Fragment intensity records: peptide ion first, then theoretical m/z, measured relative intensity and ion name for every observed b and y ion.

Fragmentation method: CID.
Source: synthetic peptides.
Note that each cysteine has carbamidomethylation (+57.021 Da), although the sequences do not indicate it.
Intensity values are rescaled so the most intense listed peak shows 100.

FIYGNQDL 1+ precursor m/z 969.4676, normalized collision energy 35
375.187	2	y3
424.223	2	b3
481.245	1	b4
489.230	5	y4
546.252	10	y5
595.287	12	b5
709.315	100	y6
723.346	26	b6
822.399	3	y7
838.373	47	b7

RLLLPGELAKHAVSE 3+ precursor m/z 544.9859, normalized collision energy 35
235.092	29	y2
334.161	3	y3
371.198	4	y7^2+
383.277	5	b3
390.242	6	b7^2+
405.198	1	y4
427.740	15	y8^2+
446.784	8	b8^2+
482.303	4	b9^2+
492.261	4	y9^2+
496.361	77	b4
520.772	3	y10^2+
569.299	8	y11^2+
593.413	1	b5
614.880	5	b11^2+
625.841	1	y12^2+
650.435	56	b6
670.352	10	y6
682.383	1	y13^2+
699.933	100	b13^2+
738.925	1	y14^2+
741.389	18	y7
743.449	32	b14^2+
779.477	34	b7
854.473	6	y8
892.561	6	b8
963.599	8	b9
1040.537	1	y10
1091.693	3	b10

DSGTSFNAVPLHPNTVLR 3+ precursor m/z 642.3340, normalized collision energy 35
203.066	1	b2
361.135	5	b4
418.741	4	y7^2+
448.167	3	b5
523.809	100	y9^2+
573.343	18	y10^2+
595.236	6	b6
608.862	15	y11^2+
613.794	3	b12^2+
665.883	26	y12^2+
699.415	5	y6
709.279	3	b7
739.417	40	y13^2+
780.316	5	b8
782.933	30	y14^2+
833.457	12	y15^2+
861.968	25	y16^2+
879.384	14	b9
1046.611	4	y9

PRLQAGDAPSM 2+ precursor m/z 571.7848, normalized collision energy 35
237.090	7	y2
254.161	4	b2
334.143	57	y3
367.245	2	b3
369.698	1	b7^2+
405.180	21	y4
453.743	12	b9^2+
495.304	11	b4
497.259	24	b10^2+
566.341	3	b5
623.362	3	b6
648.266	5	y7
738.389	34	b7
809.426	100	b8
889.408	3	y9
993.511	4	b10